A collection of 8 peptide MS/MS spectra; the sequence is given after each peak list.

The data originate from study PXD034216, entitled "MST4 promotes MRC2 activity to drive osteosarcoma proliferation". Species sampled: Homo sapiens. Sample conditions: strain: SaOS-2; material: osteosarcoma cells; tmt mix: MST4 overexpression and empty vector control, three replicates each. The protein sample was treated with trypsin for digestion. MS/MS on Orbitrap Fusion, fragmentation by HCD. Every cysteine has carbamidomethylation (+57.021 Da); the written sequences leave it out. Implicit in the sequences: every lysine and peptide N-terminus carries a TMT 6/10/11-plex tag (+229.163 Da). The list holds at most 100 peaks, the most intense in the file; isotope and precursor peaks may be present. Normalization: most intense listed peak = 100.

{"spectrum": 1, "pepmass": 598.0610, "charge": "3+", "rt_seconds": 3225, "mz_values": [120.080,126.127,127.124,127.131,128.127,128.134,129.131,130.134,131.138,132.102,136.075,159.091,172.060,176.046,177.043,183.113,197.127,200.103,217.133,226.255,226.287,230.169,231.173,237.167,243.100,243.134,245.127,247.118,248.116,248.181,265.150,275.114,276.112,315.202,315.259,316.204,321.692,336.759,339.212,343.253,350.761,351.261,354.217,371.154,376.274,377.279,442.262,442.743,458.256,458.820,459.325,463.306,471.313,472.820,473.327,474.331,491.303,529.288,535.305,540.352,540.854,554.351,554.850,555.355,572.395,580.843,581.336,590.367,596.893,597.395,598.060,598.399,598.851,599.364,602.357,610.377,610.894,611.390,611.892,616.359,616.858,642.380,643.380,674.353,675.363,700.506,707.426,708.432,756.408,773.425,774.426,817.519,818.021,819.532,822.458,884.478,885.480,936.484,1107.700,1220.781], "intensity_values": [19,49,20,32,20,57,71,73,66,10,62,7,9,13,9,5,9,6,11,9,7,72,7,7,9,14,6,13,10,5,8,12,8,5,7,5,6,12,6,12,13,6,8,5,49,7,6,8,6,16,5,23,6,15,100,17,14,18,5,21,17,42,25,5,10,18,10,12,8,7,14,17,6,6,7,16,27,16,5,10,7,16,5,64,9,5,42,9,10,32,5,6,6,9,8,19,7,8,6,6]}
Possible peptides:
* LKPFYLVPK [very high]
Chemical formula: C81[13C]12H149N14[15N]3O17 | Monoisotopic mass: 1791.1631 Da | Share of listed intensity explained: 57% | Source protein: Cyclic GMP-AMP synthase (CGAS, Q8N884) | Organism: Homo sapiens | Neutral mass: 1791.161 Da
Assignments:
  120.08 imm. F
  126.13 tag reporter
  127.12 tag reporter
  127.13 tag reporter
  128.13 tag reporter
  128.13 tag reporter
  129.13 tag reporter
  130.13 tag reporter
  131.14 tag reporter
  136.08 imm. Y
  230.17 cleaved tag
  231.17 cleaved tag 13C
  237.17 y2²⁺
  315.26 a1
  343.25 b1
  350.76 b2²⁺
  351.26 b2²⁺ 13C
  376.27 y1
  377.28 y1 13C
  472.82 b4²⁺
  473.33 y2
  474.33 y2 13C
  554.35 b5²⁺
  554.85 b5²⁺ 13C
  555.36 b5²⁺ 13C2
  572.40 y3
  598.06 parent³⁺
  598.40 parent³⁺ 13C
  610.89 b6²⁺
  611.39 b6²⁺ 13C
  611.89 b6²⁺ 13C2
  700.51 b2
  1107.70 b5
  1220.78 b6

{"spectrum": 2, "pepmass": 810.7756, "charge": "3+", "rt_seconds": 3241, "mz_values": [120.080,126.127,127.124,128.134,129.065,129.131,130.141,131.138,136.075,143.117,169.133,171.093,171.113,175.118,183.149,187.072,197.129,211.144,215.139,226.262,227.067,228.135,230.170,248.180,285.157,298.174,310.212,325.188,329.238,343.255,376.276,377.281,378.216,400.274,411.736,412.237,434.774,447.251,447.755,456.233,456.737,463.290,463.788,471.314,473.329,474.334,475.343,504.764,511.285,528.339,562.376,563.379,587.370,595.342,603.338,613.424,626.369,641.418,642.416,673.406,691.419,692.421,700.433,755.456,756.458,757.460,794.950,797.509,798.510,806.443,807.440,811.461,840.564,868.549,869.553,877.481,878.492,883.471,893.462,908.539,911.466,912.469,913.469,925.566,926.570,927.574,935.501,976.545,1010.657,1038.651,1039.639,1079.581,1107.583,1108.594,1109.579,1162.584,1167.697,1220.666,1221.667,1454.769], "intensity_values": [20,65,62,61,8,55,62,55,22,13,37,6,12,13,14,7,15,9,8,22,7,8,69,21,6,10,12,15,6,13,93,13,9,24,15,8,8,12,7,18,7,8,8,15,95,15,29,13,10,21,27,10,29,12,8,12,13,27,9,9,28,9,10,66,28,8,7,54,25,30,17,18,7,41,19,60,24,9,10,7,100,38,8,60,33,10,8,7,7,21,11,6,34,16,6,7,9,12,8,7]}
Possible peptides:
* LQGINLGLEDDGVADESVK [very high]
Chemical formula: C99[13C]8H178N24[15N]2O37 | Monoisotopic mass: 2429.3055 Da | Share of listed intensity explained: 55% | Source protein: Centrosomal protein of 97 kDa (CEP97, Q8IW35) | Organism: Homo sapiens | Neutral mass: 2429.305 Da
Assignments:
  126.13 tag reporter
  127.12 tag reporter
  128.13 tag reporter
  129.13 tag reporter
  130.14 tag reporter
  131.14 tag reporter
  228.14 int GVA
  230.17 cleaved tag
  285.16 int GIN
  343.26 b1
  376.28 y1
  377.28 y1 13C
  471.31 b2
  475.34 y2
  528.34 b3
  562.38 y3
  563.38 y3 13C
  613.42 a4
  641.42 b4
  642.42 b4 13C
  673.41 y4-H2O
  691.42 y4
  692.42 y4 13C
  755.46 b5
  756.46 b5 13C
  757.46 b5 13C2
  806.44 y5
  807.44 y5 13C
  868.55 b6
  869.55 b6 13C
  877.48 y6
  878.49 y6 13C
  908.54 b7-NH3
  925.57 b7
  926.57 b7 13C
  927.57 b7 13C2
  976.55 y7
  1010.66 a8
  1038.65 b8
  1167.70 b9
  1454.77 b12

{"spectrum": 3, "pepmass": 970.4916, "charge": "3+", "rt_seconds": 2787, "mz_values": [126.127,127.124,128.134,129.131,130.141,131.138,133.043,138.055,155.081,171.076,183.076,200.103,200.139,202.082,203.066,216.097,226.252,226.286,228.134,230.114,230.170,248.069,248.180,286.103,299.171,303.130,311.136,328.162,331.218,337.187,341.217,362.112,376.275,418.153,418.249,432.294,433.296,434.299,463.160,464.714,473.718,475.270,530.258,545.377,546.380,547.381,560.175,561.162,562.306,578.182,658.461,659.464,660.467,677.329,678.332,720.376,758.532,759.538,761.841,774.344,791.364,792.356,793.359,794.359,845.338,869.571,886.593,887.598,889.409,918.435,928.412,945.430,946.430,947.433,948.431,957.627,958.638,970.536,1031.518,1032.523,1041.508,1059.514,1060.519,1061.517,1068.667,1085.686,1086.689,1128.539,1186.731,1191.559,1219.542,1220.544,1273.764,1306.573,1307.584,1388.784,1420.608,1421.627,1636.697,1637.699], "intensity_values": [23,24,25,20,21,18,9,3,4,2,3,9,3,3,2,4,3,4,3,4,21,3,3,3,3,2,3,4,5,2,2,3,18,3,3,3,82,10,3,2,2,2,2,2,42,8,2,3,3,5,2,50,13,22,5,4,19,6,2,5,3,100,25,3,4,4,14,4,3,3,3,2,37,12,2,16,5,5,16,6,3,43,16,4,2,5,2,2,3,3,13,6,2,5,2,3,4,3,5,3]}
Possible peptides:
* TSGSDDPGICSNTDSTQAQVLLGK [very high]
Chemical formula: C114[13C]8H203N31[15N]2O46S | Monoisotopic mass: 2908.4490 Da | Share of listed intensity explained: 92% | Source protein: EH domain-binding protein 1 (EHBP1, Q8NDI1) | Organism: Homo sapiens | Neutral mass: 2908.453 Da
Assignments:
  126.13 tag reporter
  127.12 tag reporter
  128.13 tag reporter
  129.13 tag reporter
  130.14 tag reporter
  131.14 tag reporter
  133.04 imm. C(cam)
  155.08 int PG
  200.10 int QA
  200.14 int QV-CO
  202.08 int SN
  203.07 int SD
  216.10 int NT
  228.13 int QV
  230.11 int TQ
  230.17 cleaved tag
  248.07 int CS
  299.17 int AQV
  303.13 int SNT
  328.16 int QAQ
  331.22 b1
  341.22 int QVL
  362.11 int CSN
  376.28 y1
  418.15 int SNTD
  418.25 b2
  433.30 y2
  434.30 y2 13C
  463.16 int CSNT
  475.27 b3
  546.38 y3
  547.38 y3 13C
  562.31 b4
  659.46 y4
  660.47 y4 13C
  677.33 b5
  678.33 b5 13C
  758.53 y5
  759.54 y5 13C
  774.34 b6-H2O
  792.36 b6
  793.36 b6 13C
  794.36 b6 13C2
  869.57 y6-NH3
  886.59 y6
  887.60 y6 13C
  889.41 b7
  918.44 a8
  928.41 b8-H2O
  946.43 b8
  947.43 b8 13C
  948.43 b8 13C2
  957.63 y7
  958.64 y7 13C
  1031.52 a9
  1032.52 a9 13C
  1041.51 b9-H2O
  1059.51 b9
  1060.52 b9 13C
  1061.52 b9 13C2
  1068.67 y8-NH3
  1085.69 y8
  1086.69 y8 13C
  1186.73 y9
  1219.54 b10
  1220.54 b10 13C
  1273.76 y10
  1306.57 b11
  1307.58 b11 13C
  1388.78 y11
  1420.61 b12
  1636.70 b14
  1637.70 b14 13C

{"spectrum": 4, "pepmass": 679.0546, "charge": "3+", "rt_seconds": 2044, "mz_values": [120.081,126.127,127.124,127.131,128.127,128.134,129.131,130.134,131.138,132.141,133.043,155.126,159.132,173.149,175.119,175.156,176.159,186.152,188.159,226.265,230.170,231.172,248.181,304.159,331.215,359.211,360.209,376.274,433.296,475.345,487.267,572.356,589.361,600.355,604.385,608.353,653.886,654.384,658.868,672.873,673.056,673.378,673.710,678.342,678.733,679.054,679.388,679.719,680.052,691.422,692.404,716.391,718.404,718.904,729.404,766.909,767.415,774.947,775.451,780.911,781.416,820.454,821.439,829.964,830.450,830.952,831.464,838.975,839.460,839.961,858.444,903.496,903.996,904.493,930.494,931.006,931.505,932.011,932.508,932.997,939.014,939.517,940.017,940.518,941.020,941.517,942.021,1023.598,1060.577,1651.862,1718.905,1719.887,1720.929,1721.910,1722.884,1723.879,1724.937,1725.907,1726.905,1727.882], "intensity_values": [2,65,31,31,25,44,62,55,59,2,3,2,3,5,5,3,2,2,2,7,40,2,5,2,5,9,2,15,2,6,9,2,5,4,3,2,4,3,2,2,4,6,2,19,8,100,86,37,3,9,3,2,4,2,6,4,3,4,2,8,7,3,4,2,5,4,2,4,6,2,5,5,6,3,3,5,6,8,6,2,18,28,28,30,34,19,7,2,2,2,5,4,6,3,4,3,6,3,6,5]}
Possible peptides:
* EQLEEKESEVK [very high]
Chemical formula: C80[13C]12H154N17[15N]3O30 | Monoisotopic mass: 2034.1453 Da | Share of listed intensity explained: 69% | Source protein: Liprin-beta-1 (PPFIBP1, Q86W92) | Organism: Homo sapiens | Neutral mass: 2034.142 Da
Assignments:
  126.13 tag reporter
  127.12 tag reporter
  127.13 tag reporter
  128.13 tag reporter
  128.13 tag reporter
  129.13 tag reporter
  130.13 tag reporter
  131.14 tag reporter
  132.14 tag reporter 13C
  230.17 cleaved tag
  231.17 cleaved tag 13C
  331.22 a1
  359.21 b1
  376.27 y1
  475.35 y2
  487.27 b2
  572.36 a3
  589.36 y6²⁺
  600.36 b3
  604.39 y3
  608.35 b6²⁺
  653.89 y7²⁺
  654.38 y7²⁺ 13C
  672.87 b7²⁺
  673.06 parent-H2O³⁺
  673.38 parent-NH3³⁺
  673.71 parent-NH3³⁺ 13C
  679.05 parent³⁺
  679.39 parent³⁺ 13C
  679.72 parent³⁺ 13C2
  680.05 parent³⁺ 13C3
  691.42 y4
  716.39 b8²⁺
  718.40 y8²⁺
  718.90 y8²⁺ 13C
  729.40 b4
  774.95 y9²⁺
  775.45 y9²⁺ 13C
  780.91 b9²⁺
  781.42 b9²⁺ 13C
  820.45 y5
  821.44 b10-H2O²⁺
  829.96 y10-H2O²⁺
  830.45 b10²⁺
  830.95 b10²⁺ 13C
  838.98 y10²⁺
  858.44 b5

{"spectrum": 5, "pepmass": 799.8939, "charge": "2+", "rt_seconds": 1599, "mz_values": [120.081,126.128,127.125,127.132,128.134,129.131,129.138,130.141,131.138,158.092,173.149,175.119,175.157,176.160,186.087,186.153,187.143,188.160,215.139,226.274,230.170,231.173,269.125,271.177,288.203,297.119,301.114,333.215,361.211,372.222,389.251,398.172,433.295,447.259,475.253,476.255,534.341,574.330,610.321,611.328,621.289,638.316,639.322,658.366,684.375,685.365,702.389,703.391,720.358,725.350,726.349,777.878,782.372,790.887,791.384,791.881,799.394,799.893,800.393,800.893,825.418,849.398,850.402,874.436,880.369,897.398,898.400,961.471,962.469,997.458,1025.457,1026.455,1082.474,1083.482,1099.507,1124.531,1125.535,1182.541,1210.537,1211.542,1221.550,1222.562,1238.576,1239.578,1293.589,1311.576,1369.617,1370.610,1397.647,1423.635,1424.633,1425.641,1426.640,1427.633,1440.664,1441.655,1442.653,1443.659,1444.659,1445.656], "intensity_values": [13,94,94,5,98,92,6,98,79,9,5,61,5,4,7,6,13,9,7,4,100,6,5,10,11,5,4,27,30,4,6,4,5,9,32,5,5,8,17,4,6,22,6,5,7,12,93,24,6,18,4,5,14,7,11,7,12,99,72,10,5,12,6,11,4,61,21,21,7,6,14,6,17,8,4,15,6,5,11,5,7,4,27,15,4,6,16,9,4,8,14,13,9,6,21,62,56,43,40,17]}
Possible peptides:
* MNYSGDQGQTIR [very high]
Chemical formula: C63[13C]4H108N19[15N]O23S | Monoisotopic mass: 1597.7721 Da | Share of listed intensity explained: 78% | Source protein: E3 ubiquitin-protein ligase UBR4 (UBR4, Q5T4S7) | Organism: Homo sapiens | Neutral mass: 1597.773 Da
Assignments:
  126.13 tag reporter
  127.13 tag reporter
  127.13 tag reporter
  128.13 tag reporter
  129.13 tag reporter
  129.14 tag reporter
  130.14 tag reporter
  131.14 tag reporter
  158.09 y1-NH3
  175.12 y1
  186.09 int QG
  187.14 int TI-CO
  215.14 int TI
  230.17 cleaved tag
  231.17 cleaved tag 13C
  271.18 y2-NH3
  288.20 y2
  301.11 int GDQ
  333.22 a1
  361.21 b1
  372.22 y3-NH3
  389.25 y3
  447.26 a2
  475.25 b2
  476.26 b2 13C
  574.33 y5
  610.32 a3
  611.33 a3 13C
  621.29 b3-NH3
  638.32 b3
  639.32 b3 13C
  684.38 y6-H2O
  685.37 y6-NH3
  702.39 y6
  703.39 y6 13C
  725.35 b4
  726.35 b4 13C
  782.37 b5
  790.89 parent-H2O²⁺
  791.38 parent-NH3²⁺
  791.88 parent-NH3²⁺ 13C
  799.89 parent²⁺
  800.39 parent²⁺ 13C
  800.89 parent²⁺ 13C2
  874.44 y8
  880.37 b6-NH3
  897.40 b6
  898.40 b6 13C
  961.47 y9
  962.47 y9 13C
  997.46 a7
  1025.46 b7
  1026.46 b7 13C
  1082.47 b8
  1083.48 b8 13C
  1124.53 y10
  1125.54 y10 13C
  1182.54 a9
  1210.54 b9
  1211.54 b9 13C
  1221.55 y11-NH3
  1222.56 y11-NH3 13C
  1238.58 y11
  1239.58 y11 13C
  1311.58 b10

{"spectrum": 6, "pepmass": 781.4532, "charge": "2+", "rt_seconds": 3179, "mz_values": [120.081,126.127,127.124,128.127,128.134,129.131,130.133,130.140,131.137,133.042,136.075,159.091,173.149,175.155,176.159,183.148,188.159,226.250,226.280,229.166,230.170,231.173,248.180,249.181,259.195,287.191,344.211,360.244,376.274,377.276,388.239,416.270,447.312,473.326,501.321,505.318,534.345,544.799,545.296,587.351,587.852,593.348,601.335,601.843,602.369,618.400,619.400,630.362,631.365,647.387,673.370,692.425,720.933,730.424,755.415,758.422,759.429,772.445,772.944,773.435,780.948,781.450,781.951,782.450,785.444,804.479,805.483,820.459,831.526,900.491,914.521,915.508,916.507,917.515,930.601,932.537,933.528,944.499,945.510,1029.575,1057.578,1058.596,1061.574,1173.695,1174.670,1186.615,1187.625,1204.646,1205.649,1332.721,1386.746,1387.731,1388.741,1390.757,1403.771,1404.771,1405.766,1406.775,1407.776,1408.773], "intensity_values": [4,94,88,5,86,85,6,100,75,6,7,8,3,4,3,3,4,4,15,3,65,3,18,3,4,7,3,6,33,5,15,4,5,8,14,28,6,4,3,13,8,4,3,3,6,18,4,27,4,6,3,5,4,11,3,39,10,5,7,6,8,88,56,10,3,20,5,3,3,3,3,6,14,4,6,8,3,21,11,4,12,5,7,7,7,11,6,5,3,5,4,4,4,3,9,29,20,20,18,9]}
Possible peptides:
* GTLEQWIEK [very high]
Chemical formula: C66[13C]8H118N14[15N]2O20 | Monoisotopic mass: 1560.8917 Da | Share of listed intensity explained: 77% | Source protein: Interferon-induced, double-stranded RNA-activated protein kinase (EIF2AK2, P19525) | Organism: Homo sapiens | Neutral mass: 1560.892 Da
Assignments:
  126.13 tag reporter
  127.12 tag reporter
  128.13 tag reporter
  128.13 tag reporter
  129.13 tag reporter
  130.13 tag reporter
  130.14 tag reporter
  131.14 tag reporter
  159.09 imm. W
  230.17 cleaved tag
  231.17 cleaved tag 13C
  259.20 a1
  287.19 b1
  360.24 a2
  376.27 y1
  377.28 y1 13C
  388.24 b2
  473.33 a3
  501.32 b3
  505.32 y2
  602.37 a4
  618.40 y3
  619.40 y3 13C
  630.36 b4
  631.37 b4 13C
  730.42 a5
  758.42 b5
  759.43 b5 13C
  772.45 parent-H2O²⁺
  772.94 parent-NH3²⁺
  781.45 parent²⁺
  781.95 parent²⁺ 13C
  782.45 parent²⁺ 13C2
  804.48 y4
  805.48 y4 13C
  914.52 y5-H2O
  915.51 y5-NH3
  916.51 a6
  917.52 a6 13C
  932.54 y5
  944.50 b6
  945.51 b6 13C
  1057.58 b7
  1061.57 y6
  1174.67 y7
  1186.62 b8
  1187.63 b8 13C

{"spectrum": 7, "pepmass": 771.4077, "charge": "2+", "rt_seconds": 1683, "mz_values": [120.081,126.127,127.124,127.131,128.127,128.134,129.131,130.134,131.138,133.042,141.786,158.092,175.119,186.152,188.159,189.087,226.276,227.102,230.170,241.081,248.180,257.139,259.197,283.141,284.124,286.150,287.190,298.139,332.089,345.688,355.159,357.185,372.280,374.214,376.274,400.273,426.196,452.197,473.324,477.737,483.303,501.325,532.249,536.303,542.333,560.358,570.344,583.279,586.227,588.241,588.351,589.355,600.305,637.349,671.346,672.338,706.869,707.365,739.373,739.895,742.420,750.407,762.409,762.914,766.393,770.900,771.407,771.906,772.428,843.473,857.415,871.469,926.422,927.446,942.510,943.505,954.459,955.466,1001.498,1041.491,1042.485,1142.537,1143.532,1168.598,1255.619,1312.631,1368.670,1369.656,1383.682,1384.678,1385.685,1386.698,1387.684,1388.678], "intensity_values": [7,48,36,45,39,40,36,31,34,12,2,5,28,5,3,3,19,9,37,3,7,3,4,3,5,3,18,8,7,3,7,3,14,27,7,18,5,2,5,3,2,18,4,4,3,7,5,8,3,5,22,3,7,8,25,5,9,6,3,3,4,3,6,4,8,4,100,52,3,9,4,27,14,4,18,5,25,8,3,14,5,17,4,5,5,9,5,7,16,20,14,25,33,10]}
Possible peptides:
* GLTSPGEAPEAGAR [very high]
Chemical formula: C62[13C]4H109N18[15N]O23 | Monoisotopic mass: 1540.8048 Da | Share of listed intensity explained: 75% | Source protein: Isoform 1 of PHD finger protein 1 (PHF1, O43189-2) | Organism: Homo sapiens | Neutral mass: 1540.801 Da
Assignments:
  126.13 tag reporter
  127.12 tag reporter
  127.13 tag reporter
  128.13 tag reporter
  128.13 tag reporter
  129.13 tag reporter
  130.13 tag reporter
  131.14 tag reporter
  158.09 y1-NH3
  175.12 y1
  189.09 int TS
  227.10 int PE
  230.17 cleaved tag
  259.20 a1
  284.12 int PGE
  286.15 y3-NH3
  287.19 b1
  298.14 int EAP
  355.16 int PGEA
  357.19 y4-NH3
  372.28 a2
  374.21 y4
  400.27 b2
  426.20 int PEAGA
  473.32 a3
  477.74 y10²⁺
  483.30 b3-H2O
  501.33 b3
  560.36 a4
  570.34 b4-H2O
  583.28 y6-NH3
  588.35 b4
  589.36 b4 13C
  600.31 y6
  671.35 y7
  742.42 b6
  762.41 parent-H2O²⁺
  762.91 parent-H2O²⁺ 13C
  771.41 parent²⁺
  771.91 parent²⁺ 13C
  843.47 a7
  857.42 y9
  871.47 b7
  942.51 b8
  943.51 b8 13C
  954.46 y10
  955.47 y10 13C
  1041.49 y11
  1042.49 y11 13C
  1142.54 y12
  1143.53 y12 13C
  1168.60 b10
  1255.62 y13

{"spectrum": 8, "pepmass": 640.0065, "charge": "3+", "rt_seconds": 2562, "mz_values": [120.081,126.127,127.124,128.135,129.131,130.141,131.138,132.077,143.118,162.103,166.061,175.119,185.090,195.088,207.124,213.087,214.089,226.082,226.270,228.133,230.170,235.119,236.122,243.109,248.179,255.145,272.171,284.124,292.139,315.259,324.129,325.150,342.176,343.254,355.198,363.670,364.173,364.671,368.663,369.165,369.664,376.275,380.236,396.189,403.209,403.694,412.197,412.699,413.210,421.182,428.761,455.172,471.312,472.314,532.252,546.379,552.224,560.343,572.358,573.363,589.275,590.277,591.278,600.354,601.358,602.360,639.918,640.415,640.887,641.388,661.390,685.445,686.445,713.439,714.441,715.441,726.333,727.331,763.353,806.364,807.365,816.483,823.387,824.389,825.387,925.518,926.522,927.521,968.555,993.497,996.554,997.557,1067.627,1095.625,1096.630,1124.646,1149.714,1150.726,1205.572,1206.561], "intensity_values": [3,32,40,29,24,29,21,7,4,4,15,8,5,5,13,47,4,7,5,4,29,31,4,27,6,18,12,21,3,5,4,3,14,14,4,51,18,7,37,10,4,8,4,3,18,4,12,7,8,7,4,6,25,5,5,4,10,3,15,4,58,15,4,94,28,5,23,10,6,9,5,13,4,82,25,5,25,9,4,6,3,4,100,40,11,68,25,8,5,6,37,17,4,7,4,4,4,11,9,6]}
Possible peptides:
* LQELPDAVPHGEMPR [very high]
Chemical formula: C81[13C]4H137N22[15N]O25S | Monoisotopic mass: 1916.9981 Da | Share of listed intensity explained: 83% | Source protein: DNA replication licensing factor MCM5 (MCM5, P33992) | Organism: Homo sapiens | Neutral mass: 1916.998 Da
Assignments:
  126.13 tag reporter
  127.12 tag reporter
  128.14 tag reporter
  129.13 tag reporter
  130.14 tag reporter
  131.14 tag reporter
  175.12 y1
  185.09 int PD-CO
  195.09 int HG
  207.12 int PH-CO
  213.09 int PD
  214.09 int PD 13C
  230.17 cleaved tag
  235.12 int PH
  236.12 int PH 13C
  255.15 y2-NH3
  272.17 y2
  284.12 int PDA
  292.14 int PHG
  315.26 a1
  324.13 int HGE
  343.25 b1
  363.67 y6²⁺
  364.17 y6²⁺ 13C
  364.67 y6²⁺ 13C2
  403.21 y3
  412.20 y7²⁺
  412.70 y7²⁺ 13C
  421.18 int PHGE
  455.17 int HGEM
  471.31 b2
  472.31 b2 13C
  532.25 y4
  552.22 int PHGEM
  572.36 a3
  573.36 a3 13C
  589.28 y5
  590.28 y5 13C
  591.28 y5 13C2
  600.35 b3
  601.36 b3 13C
  602.36 b3 13C2
  685.45 a4
  686.45 a4 13C
  713.44 b4
  714.44 b4 13C
  715.44 b4 13C2
  726.33 y6
  727.33 y6 13C
  806.36 y7-NH3
  807.37 y7-NH3 13C
  823.39 y7
  824.39 y7 13C
  825.39 y7 13C2
  925.52 b6
  926.52 b6 13C
  927.52 b6 13C2
  968.56 a7
  993.50 y9
  996.55 b7
  997.56 b7 13C
  1067.63 a8
  1095.63 b8
  1096.63 b8 13C
  1205.57 y11